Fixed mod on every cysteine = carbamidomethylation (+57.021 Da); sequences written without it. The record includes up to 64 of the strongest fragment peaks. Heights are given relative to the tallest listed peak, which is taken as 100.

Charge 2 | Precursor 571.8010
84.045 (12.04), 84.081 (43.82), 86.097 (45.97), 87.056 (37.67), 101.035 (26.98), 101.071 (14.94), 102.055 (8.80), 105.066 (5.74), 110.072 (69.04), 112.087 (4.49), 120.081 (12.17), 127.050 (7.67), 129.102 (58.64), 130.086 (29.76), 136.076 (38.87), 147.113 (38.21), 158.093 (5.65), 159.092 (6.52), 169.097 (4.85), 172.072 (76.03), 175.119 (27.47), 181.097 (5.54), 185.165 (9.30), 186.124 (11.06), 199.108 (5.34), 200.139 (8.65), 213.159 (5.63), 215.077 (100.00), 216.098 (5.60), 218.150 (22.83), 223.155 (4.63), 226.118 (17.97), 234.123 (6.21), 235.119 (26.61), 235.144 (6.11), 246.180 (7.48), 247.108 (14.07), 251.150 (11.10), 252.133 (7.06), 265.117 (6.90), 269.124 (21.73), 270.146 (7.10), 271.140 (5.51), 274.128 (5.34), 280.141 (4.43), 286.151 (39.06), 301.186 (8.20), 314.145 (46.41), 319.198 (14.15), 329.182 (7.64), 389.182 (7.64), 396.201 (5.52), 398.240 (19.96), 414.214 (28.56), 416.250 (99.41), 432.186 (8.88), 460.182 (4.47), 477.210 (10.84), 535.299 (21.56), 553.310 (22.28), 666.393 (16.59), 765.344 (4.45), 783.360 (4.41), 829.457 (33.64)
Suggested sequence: [+43.0058]-GNVYIHPTAK
Chance of being right: 99%
Other possibilities: none found
Theoretical neutral mass: 1141.5880 Da
Precursor mass error: -0.5 ppm
Explained intensity: 73%
Bond coverage: 9 of 9
Source protein: Mannose-1-phosphate guanylyltransferase regulatory subunit alpha (GMPPA, Q96IJ6)
Protein positions: 285-294
Organism: Homo sapiens
Residues whose order the peaks leave open: none
Assignments: y1 at 147.113 | y2 at 218.150 | y3 at 319.198 | y4 at 416.250 | y5 at 553.310 | y6 at 666.393 | y7 at 829.457 | b1 at 101.035 | b2 at 215.077 | b3 at 314.145 | b4 at 477.210 | y1-H2O at 129.102 | y1-NH3 at 130.086 | y2-H2O at 200.139 | y3-H2O at 301.186 | y4-H2O at 398.240 | y5-H2O at 535.299 | b4-NH3 at 460.182 | a3 at 286.151 | internal PT-H2O at 181.097 | internal PT at 199.108 | internal IH-CO at 223.155 | internal HP at 235.119 | internal IH at 251.150 | internal PTA-H2O at 252.133 | internal PTA at 270.146 | internal YIH at 414.214 | immonium K-NH3 at 84.081 | immonium L/I at 86.097 | immonium N at 87.056 | immonium H at 110.072 | immonium Y at 136.076

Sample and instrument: Derived from Homo sapiens. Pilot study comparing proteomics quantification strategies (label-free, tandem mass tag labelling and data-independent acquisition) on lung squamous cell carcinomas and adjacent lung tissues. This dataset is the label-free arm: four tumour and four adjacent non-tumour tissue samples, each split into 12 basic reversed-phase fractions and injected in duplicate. Recorded for this sample: material: lung tissue; clinical group: lung squamous cell carcinoma tumor; method: label-free LC-MS/MS, Q Exactive, basic reversed-phase fractionation; fraction: bRPLC fraction 06. Protease: trypsin. Fragmentation method: HCD.